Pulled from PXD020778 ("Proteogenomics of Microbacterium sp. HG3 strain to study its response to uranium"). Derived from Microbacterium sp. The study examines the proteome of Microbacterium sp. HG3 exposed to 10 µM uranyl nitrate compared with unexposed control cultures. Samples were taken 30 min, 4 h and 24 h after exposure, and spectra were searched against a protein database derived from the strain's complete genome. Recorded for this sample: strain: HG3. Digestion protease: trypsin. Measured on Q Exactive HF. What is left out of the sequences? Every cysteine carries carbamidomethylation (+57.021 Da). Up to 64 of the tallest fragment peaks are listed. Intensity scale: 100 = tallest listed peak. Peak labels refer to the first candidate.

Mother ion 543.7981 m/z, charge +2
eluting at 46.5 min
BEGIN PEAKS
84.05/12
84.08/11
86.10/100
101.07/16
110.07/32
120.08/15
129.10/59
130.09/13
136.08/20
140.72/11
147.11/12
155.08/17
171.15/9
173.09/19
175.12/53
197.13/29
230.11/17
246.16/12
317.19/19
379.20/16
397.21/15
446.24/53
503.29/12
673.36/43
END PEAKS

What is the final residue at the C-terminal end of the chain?
It is arginine (R).

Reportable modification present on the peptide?
No modification to report.

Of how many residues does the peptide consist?
The peptide has 10 residues.

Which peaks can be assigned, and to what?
{"y1": 175.12, "y2": 246.16, "y3": 317.19, "y4": 446.24, "y6": 673.36, "y7-NH3++": 379.20, "b4-NH3": 397.21, "a1": 101.07, "int(AT-H2O)": 155.08, "int(AT)": 173.09, "int(TQ)": 230.11, "Imm-E-H2O": 84.05, "Imm-L/I": 86.10}

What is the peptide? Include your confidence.
QLATQVEAAR, 99%